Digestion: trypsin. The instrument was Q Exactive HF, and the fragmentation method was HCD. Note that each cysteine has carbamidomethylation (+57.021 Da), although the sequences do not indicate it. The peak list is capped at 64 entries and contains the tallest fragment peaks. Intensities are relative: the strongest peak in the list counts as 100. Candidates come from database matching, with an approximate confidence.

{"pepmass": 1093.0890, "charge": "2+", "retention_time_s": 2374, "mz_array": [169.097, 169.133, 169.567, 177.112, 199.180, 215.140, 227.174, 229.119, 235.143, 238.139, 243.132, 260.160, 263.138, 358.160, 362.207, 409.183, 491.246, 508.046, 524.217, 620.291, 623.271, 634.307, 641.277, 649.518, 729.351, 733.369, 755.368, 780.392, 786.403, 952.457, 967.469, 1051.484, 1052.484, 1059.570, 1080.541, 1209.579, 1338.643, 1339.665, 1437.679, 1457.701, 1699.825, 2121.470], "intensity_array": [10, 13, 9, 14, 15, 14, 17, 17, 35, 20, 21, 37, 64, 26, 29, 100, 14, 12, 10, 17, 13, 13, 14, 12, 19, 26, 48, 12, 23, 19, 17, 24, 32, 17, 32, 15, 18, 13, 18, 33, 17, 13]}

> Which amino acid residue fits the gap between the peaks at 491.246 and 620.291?
The gap equals 129.045 and corresponds to glutamate (E), which has a residue mass of 129.043.

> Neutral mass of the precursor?
M = (m/z − 1.00728) × 2 = 2184.163 Da.

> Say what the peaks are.
260.160 y2+; 263.138 b2+; 362.207 b3+; 491.246 b4+; 620.291 b5+; 733.369 b6+; 1059.570 b9+; 1457.701 b13+; 729.351 b13++; 1699.825 b15+; 243.132 y2-NH3+; 235.143 a2+; 358.160 internal-VEE; 641.277 internal-PEGDLE

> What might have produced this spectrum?
VYVEELKPTPEGDLEILLQ (almost certain, 99%)

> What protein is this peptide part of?
Beta-lactoglobulin (LGB, P02754, Bos taurus), residues 57 to 75.

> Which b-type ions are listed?
b2, b3, b4, b5, b6, b9, b13 and b15.